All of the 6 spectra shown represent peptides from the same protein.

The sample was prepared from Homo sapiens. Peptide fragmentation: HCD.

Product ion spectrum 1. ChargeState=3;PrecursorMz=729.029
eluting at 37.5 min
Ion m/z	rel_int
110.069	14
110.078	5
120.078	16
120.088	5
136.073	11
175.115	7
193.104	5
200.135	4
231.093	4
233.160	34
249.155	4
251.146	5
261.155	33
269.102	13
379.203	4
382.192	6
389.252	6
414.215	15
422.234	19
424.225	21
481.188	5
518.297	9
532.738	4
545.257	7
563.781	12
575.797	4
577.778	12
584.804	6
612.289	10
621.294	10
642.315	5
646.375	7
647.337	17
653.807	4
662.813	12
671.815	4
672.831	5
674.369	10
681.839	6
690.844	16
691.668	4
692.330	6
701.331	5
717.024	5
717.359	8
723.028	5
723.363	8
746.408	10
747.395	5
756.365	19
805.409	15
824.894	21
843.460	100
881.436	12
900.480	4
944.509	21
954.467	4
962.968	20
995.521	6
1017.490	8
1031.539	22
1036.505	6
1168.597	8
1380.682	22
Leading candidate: LFYLHMPDHSTPVEETLR
Assignment confidence: 0.99
Other possibilities: none
Identified fragments: {"internal LHM": 382.192, "y3": 389.252, "internal YLH": 414.215, "y7²⁺": 422.234, "b3": 424.225, "internal HMPD": 481.188, "y4": 518.297, "internal YLHM": 545.257, "y10-H2O²⁺": 575.797, "b9²⁺": 577.778, "y10²⁺": 584.804, "b10-H2O²⁺": 612.289, "b10²⁺": 621.294, "y11²⁺": 642.315, "a5": 646.375, "y5": 647.337, "b11-H2O²⁺": 662.813, "b11²⁺": 671.815, "b5": 674.369, "y12-H2O²⁺": 681.839, "y12²⁺": 690.844, "precursor-H2O³⁺": 723.028, "precursor-NH3³⁺": 723.363, "y6": 746.408, "y13²⁺": 756.365, "b6": 805.409, "y14²⁺": 824.894, "y7": 843.460, "y15²⁺": 881.436, "y8": 944.509, "y16²⁺": 962.968, "b8": 1017.490, "y9": 1031.539, "y17²⁺": 1036.505, "y10": 1168.597, "y12": 1380.682}

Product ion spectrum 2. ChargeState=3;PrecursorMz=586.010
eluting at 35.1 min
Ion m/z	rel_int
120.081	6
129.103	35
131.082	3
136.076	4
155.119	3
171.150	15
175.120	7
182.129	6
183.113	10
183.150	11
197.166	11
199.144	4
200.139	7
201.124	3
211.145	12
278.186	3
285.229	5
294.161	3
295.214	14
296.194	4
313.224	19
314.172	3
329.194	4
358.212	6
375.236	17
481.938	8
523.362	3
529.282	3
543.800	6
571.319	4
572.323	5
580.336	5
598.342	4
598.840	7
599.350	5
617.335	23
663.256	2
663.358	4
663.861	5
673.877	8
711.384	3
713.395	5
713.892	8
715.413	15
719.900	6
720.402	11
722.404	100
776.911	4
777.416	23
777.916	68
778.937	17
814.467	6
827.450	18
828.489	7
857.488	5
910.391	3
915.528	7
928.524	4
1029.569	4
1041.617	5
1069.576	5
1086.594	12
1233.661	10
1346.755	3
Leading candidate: KAIPLFGNSLKPDSLR
Assignment confidence: 0.99
Other possibilities: none
Identified fragments: {"immonium F": 120.081, "y1": 175.120, "b2-H2O": 182.129, "b2-NH3": 183.113, "internal IP-CO": 183.150, "b2": 200.139, "internal SL": 201.124, "internal IP": 211.145, "a3": 285.229, "y5²⁺": 294.161, "b3-H2O": 295.214, "b3": 313.224, "y6²⁺": 358.212, "y3": 375.236, "y13³⁺": 481.938, "b5": 523.362, "internal PLFGN": 529.282, "y10²⁺": 543.800, "precursor-NH3³⁺": 580.336, "y11²⁺": 617.335, "y12²⁺": 673.877, "y13-H2O²⁺": 713.395, "y13-NH3²⁺": 713.892, "y6": 715.413, "y13²⁺": 722.404, "y15²⁺": 814.467, "y7": 828.489, "y8": 915.528, "b9": 928.524, "y9": 1029.569, "b10": 1041.617, "y10-NH3": 1069.576, "y10": 1086.594, "y11": 1233.661, "y12": 1346.755}

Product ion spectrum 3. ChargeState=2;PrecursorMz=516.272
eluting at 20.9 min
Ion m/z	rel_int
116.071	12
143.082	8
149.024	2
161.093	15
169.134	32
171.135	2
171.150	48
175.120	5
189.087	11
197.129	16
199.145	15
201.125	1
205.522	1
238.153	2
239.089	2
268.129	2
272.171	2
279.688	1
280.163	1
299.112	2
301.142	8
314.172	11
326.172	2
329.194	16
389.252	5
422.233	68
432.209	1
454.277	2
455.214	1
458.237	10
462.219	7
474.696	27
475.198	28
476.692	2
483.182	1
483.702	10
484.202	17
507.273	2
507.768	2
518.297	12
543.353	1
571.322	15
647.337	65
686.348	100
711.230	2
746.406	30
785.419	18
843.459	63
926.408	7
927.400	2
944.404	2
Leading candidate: STPVEETLR
Assignment confidence: 0.99
Other possibilities: none
Identified fragments: {"a2": 161.093, "y1": 175.120, "b2": 189.087, "b3-H2O": 268.129, "internal PVE": 326.172, "y3": 389.252, "y7²⁺": 422.233, "internal PVEE": 455.214, "precursor-H2O²⁺": 507.273, "y4": 518.297, "y5": 647.337, "y6": 746.406, "y7": 843.459}

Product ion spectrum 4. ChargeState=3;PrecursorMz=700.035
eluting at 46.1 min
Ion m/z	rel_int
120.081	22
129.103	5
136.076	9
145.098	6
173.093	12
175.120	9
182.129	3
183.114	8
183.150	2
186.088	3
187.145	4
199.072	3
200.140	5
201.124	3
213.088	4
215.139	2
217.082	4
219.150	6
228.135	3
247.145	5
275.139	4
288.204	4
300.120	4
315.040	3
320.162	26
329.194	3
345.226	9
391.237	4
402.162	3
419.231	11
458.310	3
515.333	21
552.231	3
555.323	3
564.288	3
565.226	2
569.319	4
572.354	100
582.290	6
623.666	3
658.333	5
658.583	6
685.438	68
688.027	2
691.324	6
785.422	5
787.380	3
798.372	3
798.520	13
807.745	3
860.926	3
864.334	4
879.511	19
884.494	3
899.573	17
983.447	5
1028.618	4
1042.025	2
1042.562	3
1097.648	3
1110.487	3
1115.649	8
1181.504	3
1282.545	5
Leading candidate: TAFVYSEGQSETILGGLGLR
Assignment confidence: 0.99
Other possibilities: none
Identified fragments: {"immonium F": 120.081, "immonium Y": 136.076, "a2": 145.098, "b2": 173.093, "y1": 175.120, "internal GQ": 186.088, "internal TI-CO": 187.145, "internal SE-H2O": 199.072, "internal TI": 215.139, "internal SE": 217.082, "internal FV-CO": 219.150, "internal LGG": 228.135, "internal FV": 247.145, "y2": 288.204, "b3": 320.162, "y3": 345.226, "a4": 391.237, "internal SEGQ": 402.162, "b4": 419.231, "y4": 458.310, "y5": 515.333, "y6-NH3": 555.323, "b5-H2O": 564.288, "y6": 572.354, "b5": 582.290, "y7": 685.438, "b7": 798.372, "y8": 798.520, "y9": 899.573, "b9": 983.447, "y10": 1028.618, "y11": 1115.649}

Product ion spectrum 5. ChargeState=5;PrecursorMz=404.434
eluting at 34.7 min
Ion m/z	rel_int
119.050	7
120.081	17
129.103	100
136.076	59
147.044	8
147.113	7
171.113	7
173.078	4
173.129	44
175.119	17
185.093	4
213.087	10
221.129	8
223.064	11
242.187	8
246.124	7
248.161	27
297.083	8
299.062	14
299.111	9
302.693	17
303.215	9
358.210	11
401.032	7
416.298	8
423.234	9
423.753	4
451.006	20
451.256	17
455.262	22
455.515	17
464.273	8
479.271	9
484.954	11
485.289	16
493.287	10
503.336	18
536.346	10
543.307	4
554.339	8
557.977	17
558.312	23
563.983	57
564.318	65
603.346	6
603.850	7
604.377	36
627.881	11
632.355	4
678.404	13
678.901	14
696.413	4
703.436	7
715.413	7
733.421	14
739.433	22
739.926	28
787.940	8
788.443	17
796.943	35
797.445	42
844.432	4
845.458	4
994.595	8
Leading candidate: SLKPDSLRFQLETSLKR
Assignment confidence: 0.99
Other possibilities: none
Identified fragments: {"immonium F": 120.081, "a2": 173.129, "y1": 175.119, "y5²⁺": 302.693, "y2": 303.215, "y6-H2O²⁺": 358.210, "precursor-NH3⁵⁺": 401.032, "y3": 416.298, "y7²⁺": 423.753, "y11³⁺": 464.273, "y8-NH3²⁺": 479.271, "y12³⁺": 493.287, "y4": 503.336, "y14³⁺": 563.983, "y14³⁺ isotope": 564.318, "y5": 604.377, "y6-H2O": 715.413, "y6": 733.421, "y12²⁺": 739.433, "y13-H2O²⁺": 787.940, "y13²⁺": 796.943, "y13²⁺ isotope": 797.445, "y14²⁺": 845.458}

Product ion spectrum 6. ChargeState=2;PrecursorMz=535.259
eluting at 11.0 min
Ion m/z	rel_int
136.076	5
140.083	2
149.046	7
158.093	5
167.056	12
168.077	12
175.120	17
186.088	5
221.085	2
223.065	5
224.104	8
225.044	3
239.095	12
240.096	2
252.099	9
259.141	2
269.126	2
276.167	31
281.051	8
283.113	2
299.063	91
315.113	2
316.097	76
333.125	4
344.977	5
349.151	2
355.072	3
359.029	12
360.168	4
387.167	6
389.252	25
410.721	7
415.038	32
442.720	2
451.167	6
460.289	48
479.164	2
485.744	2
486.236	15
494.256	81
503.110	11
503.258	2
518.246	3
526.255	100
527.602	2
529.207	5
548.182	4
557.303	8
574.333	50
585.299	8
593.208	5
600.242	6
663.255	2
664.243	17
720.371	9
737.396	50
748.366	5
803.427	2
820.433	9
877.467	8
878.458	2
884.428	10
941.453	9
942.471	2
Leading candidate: QGM(ox)YNAITR
Assignment confidence: 0.99
Other possibilities: none
Identified fragments: {"immonium Y": 136.076, "a2": 158.093, "b2-H2O": 168.077, "y1": 175.120, "b2": 186.088, "y2-NH3": 259.141, "b3-CH4SO": 269.126, "y2": 276.167, "b3-H2O": 315.113, "b3-NH3": 316.097, "b3": 333.125, "internal YNA": 349.151, "y3": 389.252, "y7-CH4SO²⁺": 410.721, "y7²⁺": 442.720, "y4": 460.289, "b4-NH3": 479.164, "precursor-CH4SO²⁺": 503.258, "precursor-H2O²⁺": 526.255, "y5-NH3": 557.303, "y5": 574.333, "b5-NH3": 593.208, "b6-H2O": 663.255, "b6-NH3": 664.243, "y6-NH3": 720.371, "y6": 737.396, "y7-CH4SO": 820.433, "y7": 884.428, "y8": 941.453}

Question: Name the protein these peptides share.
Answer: Aldo-keto reductase family 7 member A3 (AKR7A3, O95154).

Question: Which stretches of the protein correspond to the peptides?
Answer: TAFVYSEGQSETILGGLGLR (45-64), KAIPLFGNSLKPDSLR (77-92), SLKPDSLRFQLETSLKR (85-101), LFYLHMPDHSTPVEETLR (109-126), STPVEETLR (118-126), QGMYNAITR (169-177).

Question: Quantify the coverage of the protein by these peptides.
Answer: 72/331 residues (22%).